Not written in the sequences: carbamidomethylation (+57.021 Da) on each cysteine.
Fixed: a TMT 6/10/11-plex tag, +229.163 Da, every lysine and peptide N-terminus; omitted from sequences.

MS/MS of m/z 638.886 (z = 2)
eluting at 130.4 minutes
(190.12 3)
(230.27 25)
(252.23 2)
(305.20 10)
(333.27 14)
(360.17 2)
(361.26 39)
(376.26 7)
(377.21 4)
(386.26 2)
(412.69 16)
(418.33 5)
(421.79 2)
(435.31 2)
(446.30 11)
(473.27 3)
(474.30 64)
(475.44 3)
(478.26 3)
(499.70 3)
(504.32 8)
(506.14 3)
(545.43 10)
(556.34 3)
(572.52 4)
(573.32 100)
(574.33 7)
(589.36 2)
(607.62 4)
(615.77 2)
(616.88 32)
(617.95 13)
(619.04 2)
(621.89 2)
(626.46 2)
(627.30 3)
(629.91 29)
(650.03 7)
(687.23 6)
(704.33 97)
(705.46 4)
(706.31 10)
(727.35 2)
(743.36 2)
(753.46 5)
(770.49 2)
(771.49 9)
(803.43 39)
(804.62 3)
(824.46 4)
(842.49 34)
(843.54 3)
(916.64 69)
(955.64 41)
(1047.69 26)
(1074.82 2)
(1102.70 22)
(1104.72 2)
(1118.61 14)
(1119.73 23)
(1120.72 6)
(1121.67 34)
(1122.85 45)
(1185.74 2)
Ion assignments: 435.31 y3; 704.33 y6; 803.43 y7; 916.64 y8; 361.26 b1; 474.30 b2; 573.32 b3; 771.49 b5; 842.49 b6; 955.64 b7; 1102.70 b8; 305.20 y2-NH3; 418.33 y3-NH3; 589.36 y5-H2O; 753.46 b5-H2O; 824.46 b6-H2O; 333.27 a1; 446.30 a2; 545.43 a3; 629.91 prec-H2O(2+); 475.44 b2 iso1; 574.33 b3 iso1; 705.46 y6 iso1; 804.62 y7 iso1; 843.54 b6 iso1
Putative peptide: MLVPTALFR
P(correct): 99%
Formula: C57[13C]4H102N13[15N]O13S | Explained intensity: 65% | Backbone bonds with an ion: 7 of 8 | Residues whose order the peaks leave open: P4-T5

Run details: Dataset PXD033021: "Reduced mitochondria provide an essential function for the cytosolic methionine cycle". The analysed material came from Paratrimastix pyriformis. Sample details: material: cells; tmt channels: differential centrifugation subcellular fractions (LOPIT). The peptides come from proteins digested with trypsin. Mass spectrometer: Orbitrap Fusion. Fragmentation method: CID. Low-resolution MS/MS; allow 0.5 m/z on fragment masses.